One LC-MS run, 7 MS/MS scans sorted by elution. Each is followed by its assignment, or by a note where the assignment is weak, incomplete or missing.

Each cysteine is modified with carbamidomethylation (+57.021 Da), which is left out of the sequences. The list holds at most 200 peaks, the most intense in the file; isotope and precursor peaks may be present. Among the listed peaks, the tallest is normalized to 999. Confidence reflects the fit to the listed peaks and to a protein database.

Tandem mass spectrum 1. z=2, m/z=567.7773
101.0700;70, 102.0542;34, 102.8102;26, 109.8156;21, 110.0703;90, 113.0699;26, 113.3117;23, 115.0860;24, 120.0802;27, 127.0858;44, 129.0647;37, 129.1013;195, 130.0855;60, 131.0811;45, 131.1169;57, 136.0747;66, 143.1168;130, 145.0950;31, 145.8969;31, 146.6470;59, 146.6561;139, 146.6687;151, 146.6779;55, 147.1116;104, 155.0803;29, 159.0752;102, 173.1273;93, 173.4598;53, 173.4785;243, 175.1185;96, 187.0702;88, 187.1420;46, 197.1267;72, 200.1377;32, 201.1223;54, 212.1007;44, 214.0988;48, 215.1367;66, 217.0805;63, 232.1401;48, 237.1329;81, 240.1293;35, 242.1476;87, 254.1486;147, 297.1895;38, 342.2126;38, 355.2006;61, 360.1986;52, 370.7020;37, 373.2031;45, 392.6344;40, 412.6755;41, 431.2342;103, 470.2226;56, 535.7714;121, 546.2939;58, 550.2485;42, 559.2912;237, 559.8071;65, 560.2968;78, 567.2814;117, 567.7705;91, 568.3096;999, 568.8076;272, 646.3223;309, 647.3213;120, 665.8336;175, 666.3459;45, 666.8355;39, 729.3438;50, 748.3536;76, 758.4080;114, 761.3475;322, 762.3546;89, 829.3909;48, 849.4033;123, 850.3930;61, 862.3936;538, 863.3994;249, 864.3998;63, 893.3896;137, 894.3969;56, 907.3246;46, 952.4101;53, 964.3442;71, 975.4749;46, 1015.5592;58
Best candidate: ASITDSGAAQGR via the M+1 peak
Est. probability: 90%
Chemical formula: C44H76N16O19; Bonds covered: 9 of 11; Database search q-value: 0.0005
Annotation: Imm-Q at 101.0700; a2 at 131.0811; b2 at 159.0752; y1 at 175.1185; y2 at 232.1401; b3-H2O at 254.1486; b4-H2O at 355.2006; y3 at 360.1986; b4 at 373.2031; y4 at 431.2342; b5-H2O at 470.2226; y6 at 559.2912; y6 isotope at 560.2968; y7 at 646.3223; y7 isotope at 647.3213; y8 at 761.3475; y8 isotope at 762.3546; y9 at 862.3936; y9 isotope at 863.3994; y9 2nd isotope at 864.3998; y10 at 975.4749

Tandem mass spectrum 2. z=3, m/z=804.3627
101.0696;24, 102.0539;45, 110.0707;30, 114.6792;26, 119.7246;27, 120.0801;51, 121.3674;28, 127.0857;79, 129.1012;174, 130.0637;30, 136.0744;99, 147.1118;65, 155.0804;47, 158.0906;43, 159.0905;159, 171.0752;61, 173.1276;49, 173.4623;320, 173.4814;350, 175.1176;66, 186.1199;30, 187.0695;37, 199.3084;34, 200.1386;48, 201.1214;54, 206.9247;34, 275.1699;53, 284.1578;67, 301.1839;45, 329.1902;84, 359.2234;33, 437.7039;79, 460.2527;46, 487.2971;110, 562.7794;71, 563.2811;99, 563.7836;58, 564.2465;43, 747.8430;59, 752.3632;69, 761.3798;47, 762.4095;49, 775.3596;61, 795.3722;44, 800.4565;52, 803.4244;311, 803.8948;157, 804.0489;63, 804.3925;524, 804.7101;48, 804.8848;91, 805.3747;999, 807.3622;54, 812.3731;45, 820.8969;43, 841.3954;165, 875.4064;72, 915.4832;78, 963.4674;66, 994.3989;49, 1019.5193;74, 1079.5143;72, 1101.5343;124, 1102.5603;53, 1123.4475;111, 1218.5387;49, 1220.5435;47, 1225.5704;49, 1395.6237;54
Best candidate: KAEDEYEEEWGEDAELPSKR via the M+1 peak
Est. probability: 90%
Chemical formula: C103H152N26O41; Bonds covered: 8 of 19; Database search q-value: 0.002
Annotation: Imm-E at 102.0539; Imm-Y at 136.0744; y1-NH3 at 158.0906; Imm-W at 159.0905; y1 at 175.1176; b2 at 200.1386; a3 at 301.1839; y4 at 487.2971; y7 at 800.4565; y8 at 915.4832; b8 at 994.3989; y10 at 1101.5343; b9 at 1123.4475

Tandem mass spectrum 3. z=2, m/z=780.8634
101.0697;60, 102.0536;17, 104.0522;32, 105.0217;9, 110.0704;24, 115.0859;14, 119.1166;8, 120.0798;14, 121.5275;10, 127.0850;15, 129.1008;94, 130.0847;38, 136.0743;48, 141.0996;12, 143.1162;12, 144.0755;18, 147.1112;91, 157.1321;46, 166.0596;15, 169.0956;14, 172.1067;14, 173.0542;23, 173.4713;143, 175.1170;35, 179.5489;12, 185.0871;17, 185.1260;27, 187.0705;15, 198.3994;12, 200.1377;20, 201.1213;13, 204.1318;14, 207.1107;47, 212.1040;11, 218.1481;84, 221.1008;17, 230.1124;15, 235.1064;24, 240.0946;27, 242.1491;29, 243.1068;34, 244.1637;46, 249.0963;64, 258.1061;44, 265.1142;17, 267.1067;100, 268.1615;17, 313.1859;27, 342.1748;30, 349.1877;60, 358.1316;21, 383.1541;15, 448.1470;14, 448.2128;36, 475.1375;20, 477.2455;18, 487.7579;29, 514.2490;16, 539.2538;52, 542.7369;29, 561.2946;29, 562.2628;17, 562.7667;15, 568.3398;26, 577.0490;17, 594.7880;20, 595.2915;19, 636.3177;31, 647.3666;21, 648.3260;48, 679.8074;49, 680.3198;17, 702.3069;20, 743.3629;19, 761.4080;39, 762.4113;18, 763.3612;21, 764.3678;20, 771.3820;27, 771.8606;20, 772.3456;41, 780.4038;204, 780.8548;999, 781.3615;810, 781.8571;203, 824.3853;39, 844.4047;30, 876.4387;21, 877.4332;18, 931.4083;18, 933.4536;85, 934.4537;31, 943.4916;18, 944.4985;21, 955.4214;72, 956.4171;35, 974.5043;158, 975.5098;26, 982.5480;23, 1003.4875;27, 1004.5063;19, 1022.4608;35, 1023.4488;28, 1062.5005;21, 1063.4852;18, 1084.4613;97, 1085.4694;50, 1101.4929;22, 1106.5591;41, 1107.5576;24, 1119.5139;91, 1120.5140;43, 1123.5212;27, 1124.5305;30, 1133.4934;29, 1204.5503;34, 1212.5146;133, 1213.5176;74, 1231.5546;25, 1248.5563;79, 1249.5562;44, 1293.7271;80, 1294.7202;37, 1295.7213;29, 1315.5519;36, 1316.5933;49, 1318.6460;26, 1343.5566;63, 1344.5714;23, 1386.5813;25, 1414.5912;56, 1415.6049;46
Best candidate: DN[Ammonia-loss]GIRPSTMEQMAK
Est. probability: 70%
Runners-up: something unlisted (confidence 30%)
Annotation: Imm-Q at 101.0697; Imm-E at 102.0536; Imm-M at 104.0522; y1-H2O at 129.1008; y1-NH3 at 130.0847; y1 at 147.1112; y2-H2O at 200.1377; y2-NH3 at 201.1213; y2 at 218.1481; y3 at 349.1877; b4 at 383.1541; y4 at 477.2455; b5 at 539.2538; b10^2 at 542.7369; precursor-H2O^2 at 771.8606; precursor-NH3^2 at 772.3456; precursor^2 at 780.8548; precursor^2 isotope at 781.3615; precursor^2 2nd isotope at 781.8571; b8 at 824.3853; b9 at 955.4214; b9 isotope at 956.4171; y9 at 1022.4608; b10 at 1084.4613; b10 isotope at 1085.4694; b11 at 1212.5146; b11 isotope at 1213.5176; b12 at 1343.5566; b12 isotope at 1344.5714; b13 at 1414.5912; b13 isotope at 1415.6049

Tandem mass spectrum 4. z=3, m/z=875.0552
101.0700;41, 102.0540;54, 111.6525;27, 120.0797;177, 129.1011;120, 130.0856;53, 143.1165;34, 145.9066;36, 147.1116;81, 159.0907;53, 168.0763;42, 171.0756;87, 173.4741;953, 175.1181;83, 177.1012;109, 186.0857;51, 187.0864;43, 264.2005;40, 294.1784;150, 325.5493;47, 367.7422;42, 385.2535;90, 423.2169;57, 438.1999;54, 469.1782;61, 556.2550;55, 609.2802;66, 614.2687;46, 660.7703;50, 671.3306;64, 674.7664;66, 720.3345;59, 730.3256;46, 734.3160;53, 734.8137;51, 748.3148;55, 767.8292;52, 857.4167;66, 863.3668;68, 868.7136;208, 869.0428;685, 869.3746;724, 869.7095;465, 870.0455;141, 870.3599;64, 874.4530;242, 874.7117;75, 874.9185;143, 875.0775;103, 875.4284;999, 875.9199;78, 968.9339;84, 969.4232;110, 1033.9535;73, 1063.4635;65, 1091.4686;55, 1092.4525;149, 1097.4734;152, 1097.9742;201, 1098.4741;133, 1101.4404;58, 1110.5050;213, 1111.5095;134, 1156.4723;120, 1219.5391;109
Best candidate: QGGWGAEHREPCFPFEQGEEFK via the M+1 peak
Est. probability: 90%
Chemical formula: C117H160N32O36S; Bonds covered: 8 of 21; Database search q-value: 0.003
Annotation: a1 at 101.0700; Imm-E at 102.0540; Imm-F at 120.0797; y1-H2O at 129.1011; y1-NH3 at 130.0856; y1 at 147.1116; Imm-W at 159.0907; b2-H2O at 168.0763; b2 at 186.0857; y2 at 294.1784; y3 at 423.2169; b5-NH3 at 469.1782; y5 at 609.2802; b12-NH3^2 at 674.7664; b13-NH3^2 at 748.3148; precursor-H2O^3 at 868.7136; precursor-NH3^3 at 869.0428; precursor-NH3^3 isotope at 869.3746; precursor-NH3^3 2nd isotope at 869.7095; precursor-NH3^3 3rd isotope at 870.0455; b15-NH3^2 at 870.3599; precursor^3 at 874.7117; y15^2 at 968.9339; b10-NH3 at 1091.4686; y18^2 at 1097.4734; y18^2 isotope at 1097.9742; y18^2 2nd isotope at 1098.4741; y9 at 1110.5050; y9 isotope at 1111.5095; b20-NH3^2 at 1156.4723

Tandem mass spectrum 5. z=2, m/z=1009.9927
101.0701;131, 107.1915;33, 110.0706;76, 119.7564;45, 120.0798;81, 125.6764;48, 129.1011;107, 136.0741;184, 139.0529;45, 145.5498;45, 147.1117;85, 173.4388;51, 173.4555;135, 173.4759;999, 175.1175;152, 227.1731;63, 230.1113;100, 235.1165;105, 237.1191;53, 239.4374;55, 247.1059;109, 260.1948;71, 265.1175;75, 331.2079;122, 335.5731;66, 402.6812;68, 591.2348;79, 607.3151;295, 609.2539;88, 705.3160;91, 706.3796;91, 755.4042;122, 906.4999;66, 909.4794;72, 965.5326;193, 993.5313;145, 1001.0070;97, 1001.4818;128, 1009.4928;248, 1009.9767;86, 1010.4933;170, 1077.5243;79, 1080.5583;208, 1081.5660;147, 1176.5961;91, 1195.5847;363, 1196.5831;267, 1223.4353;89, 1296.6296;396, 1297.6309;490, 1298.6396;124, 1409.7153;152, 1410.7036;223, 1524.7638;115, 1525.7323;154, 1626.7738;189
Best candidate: YTQTDLTDSSSLVFEGVR via the M+1 peak
Est. probability: 99%
Chemical formula: C87H136N22O33; Bonds covered: 12 of 17; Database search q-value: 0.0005
Annotation: Imm-Q at 101.0701; Imm-F at 120.0798; Imm-Y at 136.0741; y1 at 175.1175; int. TQ at 230.1113; a2 at 237.1191; b2-H2O at 247.1059; b2 at 265.1175; y3 at 331.2079; b5-H2O at 591.2348; y5 at 607.3151; b5 at 609.2539; b6-NH3 at 705.3160; y6 at 706.3796; y8 at 906.4999; y9 at 993.5313; y10 at 1080.5583; y10 isotope at 1081.5660; y11 at 1195.5847; y11 isotope at 1196.5831; y12 at 1296.6296; y12 isotope at 1297.6309; y12 2nd isotope at 1298.6396; y13 at 1409.7153; y14 at 1524.7638

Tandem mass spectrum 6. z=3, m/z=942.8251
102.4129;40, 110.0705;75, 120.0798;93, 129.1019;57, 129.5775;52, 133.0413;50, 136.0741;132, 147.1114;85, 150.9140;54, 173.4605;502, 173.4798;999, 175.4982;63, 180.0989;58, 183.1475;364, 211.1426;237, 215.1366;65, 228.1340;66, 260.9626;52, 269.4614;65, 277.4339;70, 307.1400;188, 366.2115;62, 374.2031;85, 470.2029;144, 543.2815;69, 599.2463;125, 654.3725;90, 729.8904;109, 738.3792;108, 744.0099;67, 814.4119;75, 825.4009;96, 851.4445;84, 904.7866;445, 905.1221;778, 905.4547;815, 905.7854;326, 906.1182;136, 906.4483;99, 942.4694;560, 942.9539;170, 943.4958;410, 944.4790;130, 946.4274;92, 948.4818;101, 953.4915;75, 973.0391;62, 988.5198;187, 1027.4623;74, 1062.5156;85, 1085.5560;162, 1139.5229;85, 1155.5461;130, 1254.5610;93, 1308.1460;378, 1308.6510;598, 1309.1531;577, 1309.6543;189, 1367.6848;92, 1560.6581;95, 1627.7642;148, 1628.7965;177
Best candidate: IPPAVNQVELHPYLVQSDLIEYCK via the M+1 peak
Est. probability: 90%
Chemical formula: C129H201N31O38S; Bonds covered: 11 of 23; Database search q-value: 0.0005; Organism: Labeo rohita
Annotation: Imm-H at 110.0705; y1-H2O at 129.1019; Imm-C(cam) at 133.0413; Imm-Y at 136.0741; y1 at 147.1114; a2 at 183.1475; b2 at 211.1426; y2 at 307.1400; int. PYL at 374.2031; y3 at 470.2029; y4 at 599.2463; b13^2 at 729.8904; y13^2 at 814.4119; y6 at 825.4009; y23^3 at 904.7866; y23^3 isotope at 905.1221; y23^3 2nd isotope at 905.4547; y23^3 3rd isotope at 905.7854; y8 at 1027.4623; y9 at 1155.5461; y22^2 at 1308.1460; y22^2 isotope at 1308.6510; y22^2 2nd isotope at 1309.1531; y22^2 3rd isotope at 1309.6543; y11 at 1367.6848; y13 at 1627.7642

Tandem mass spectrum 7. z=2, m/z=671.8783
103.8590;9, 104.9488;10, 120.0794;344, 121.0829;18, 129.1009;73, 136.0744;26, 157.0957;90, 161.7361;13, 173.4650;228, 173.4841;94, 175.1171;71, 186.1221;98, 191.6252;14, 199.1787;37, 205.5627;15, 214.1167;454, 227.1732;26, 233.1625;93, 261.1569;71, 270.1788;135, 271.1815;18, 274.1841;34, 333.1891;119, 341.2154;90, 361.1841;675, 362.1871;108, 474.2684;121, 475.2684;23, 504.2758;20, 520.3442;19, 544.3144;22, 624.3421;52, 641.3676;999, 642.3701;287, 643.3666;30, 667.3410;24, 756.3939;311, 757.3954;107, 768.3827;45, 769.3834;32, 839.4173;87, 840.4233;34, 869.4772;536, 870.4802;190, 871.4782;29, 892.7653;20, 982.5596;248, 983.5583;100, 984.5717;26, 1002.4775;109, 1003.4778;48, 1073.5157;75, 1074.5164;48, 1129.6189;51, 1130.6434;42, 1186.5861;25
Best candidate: [Carbamyl]-GLFIIDPNGVVR
Est. probability: 90%
Chemical formula: C61H99N17O17; Bonds covered: 8 of 11; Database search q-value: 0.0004
Annotation: Imm-F at 120.0794; Imm-F isotope at 121.0829; int. GV-CO at 129.1009; int. GV at 157.0957; y1 at 175.1171; a2 at 186.1221; int. II-CO at 199.1787; b2 at 214.1167; int. II at 227.1732; int. LF-CO at 233.1625; int. LF at 261.1569; y2 at 274.1841; a3 at 333.1891; b3 at 361.1841; b3 isotope at 362.1871; b4 at 474.2684; b4 isotope at 475.2684; y5 at 544.3144; y6-NH3 at 624.3421; y6 at 641.3676; y6 isotope at 642.3701; y7 at 756.3939; y7 isotope at 757.3954; y8 at 869.4772; y8 isotope at 870.4802; y8 2nd isotope at 871.4782; y9 at 982.5596; y9 isotope at 983.5583; y10 at 1129.6189

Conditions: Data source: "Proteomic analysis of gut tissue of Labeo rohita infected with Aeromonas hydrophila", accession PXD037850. Sample from Labeo rohita. The sample: material: intestine tissue; treatment: vehicle (PBS injection); time: 48 hours post infection. enzyme=trypsin. MS2 spectra: HCD, acquired on Orbitrap Fusion.